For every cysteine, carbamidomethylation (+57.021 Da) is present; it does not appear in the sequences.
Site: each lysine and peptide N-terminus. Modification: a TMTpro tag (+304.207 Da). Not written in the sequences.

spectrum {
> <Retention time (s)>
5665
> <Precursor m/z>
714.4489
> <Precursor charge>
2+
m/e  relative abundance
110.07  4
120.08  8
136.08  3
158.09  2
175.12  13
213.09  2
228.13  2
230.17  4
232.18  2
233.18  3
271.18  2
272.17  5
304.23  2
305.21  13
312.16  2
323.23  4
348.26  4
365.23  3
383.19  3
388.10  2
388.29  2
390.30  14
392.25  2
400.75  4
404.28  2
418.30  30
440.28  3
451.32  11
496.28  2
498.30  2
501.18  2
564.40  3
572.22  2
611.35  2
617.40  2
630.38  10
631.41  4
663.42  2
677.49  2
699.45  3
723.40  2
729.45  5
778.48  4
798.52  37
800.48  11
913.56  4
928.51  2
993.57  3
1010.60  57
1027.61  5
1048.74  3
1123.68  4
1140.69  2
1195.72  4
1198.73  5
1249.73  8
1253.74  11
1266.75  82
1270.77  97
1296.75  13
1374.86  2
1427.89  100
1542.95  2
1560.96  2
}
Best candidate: LPDVALNLLR
How sure: high, 99%
PTMs: only the fixed ones
Calculated monoisotopic mass: 1426.8832 Da
Precursor mass error: +0.0 ppm
Intensity explained: 49%
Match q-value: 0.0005
Source protein: Myb-binding protein 1A (Mybbp1a, O35821)
Protein positions: 262-271
Observed mass: 1426.883 Da
Fragment assignments:
m/z 158.09: y1-NH3
m/z 175.12: y1
m/z 271.18: y2-NH3
m/z 305.21: intact tag
m/z 312.16: int PDV
m/z 383.19: int PDVA
m/z 390.30: a1
m/z 418.30: b1
m/z 496.28: int PDVAL
m/z 498.30: y4-NH3
m/z 630.38: b3
m/z 699.45: y6
m/z 729.45: b4
m/z 798.52: y7
m/z 800.48: b5
m/z 913.56: b6
m/z 993.57: y9-NH3
m/z 1010.60: y9
m/z 1027.61: b7
m/z 1140.69: b8
m/z 1427.89: precursor

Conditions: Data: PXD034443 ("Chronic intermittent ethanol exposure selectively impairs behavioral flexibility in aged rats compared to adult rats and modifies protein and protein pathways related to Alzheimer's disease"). The sample was prepared from Rattus norvegicus. Experimental condition: material: hippocampus; time: aged (70 weeks old at start); tmt mix: ethanol gavage and water gavage rats; fraction: 5. The digest was prepared with trypsin. Measured on Q Exactive HF.